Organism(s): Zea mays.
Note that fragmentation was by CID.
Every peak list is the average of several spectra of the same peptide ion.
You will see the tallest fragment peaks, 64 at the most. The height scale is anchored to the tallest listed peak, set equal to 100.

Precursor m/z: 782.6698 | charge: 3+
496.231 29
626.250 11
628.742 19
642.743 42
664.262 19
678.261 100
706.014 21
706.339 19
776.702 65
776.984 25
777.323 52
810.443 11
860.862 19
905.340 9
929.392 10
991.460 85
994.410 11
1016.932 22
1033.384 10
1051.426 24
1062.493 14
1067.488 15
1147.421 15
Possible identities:
1. LMDEHYDENHAPINC(+57.02)SLC(+57.02)K (prob. 0.90)
Modifications: carbamidomethylation on C15 and carbamidomethylation on C18 | Intensity explained: 67% | Bond coverage: 7 of 18
Assignments: 496.231 is y8^2; 626.250 is b5; 642.743 is b10^2; 678.261 is b11^2; 776.984 is precursor-NH3^3; 777.323 is precursor-NH3^3 13C; 860.862 is y14^2; 929.392 is y15^2; 991.460 is y8; 1033.384 is b8; 1051.426 is y17^2; 1062.493 is y9; 1147.421 is b9